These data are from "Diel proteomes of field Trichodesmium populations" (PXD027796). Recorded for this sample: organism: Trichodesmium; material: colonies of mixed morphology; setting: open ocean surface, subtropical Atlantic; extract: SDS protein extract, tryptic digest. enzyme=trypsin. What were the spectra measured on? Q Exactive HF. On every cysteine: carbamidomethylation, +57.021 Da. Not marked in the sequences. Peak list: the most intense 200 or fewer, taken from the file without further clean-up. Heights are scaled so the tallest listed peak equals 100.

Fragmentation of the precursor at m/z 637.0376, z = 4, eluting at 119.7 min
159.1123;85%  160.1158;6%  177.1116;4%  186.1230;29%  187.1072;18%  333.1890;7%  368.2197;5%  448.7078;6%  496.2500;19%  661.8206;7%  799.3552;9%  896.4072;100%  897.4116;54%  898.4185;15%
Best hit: SVDM[Oxidation]DFRYDTAFGKPSTDAYSR, 60%
Precursor neutral mass: 2544.121 Da
Fragment assignments: 496.25 y4 | 799.36 y7 | 896.41 y8 | 448.71 y8^2+ | 187.11 b2 | 159.11 a2 | 186.12 int GK | 333.19 int FGK | 160.12 a2 M+1 | 897.41 y8 M+1 | 898.42 y8 M+2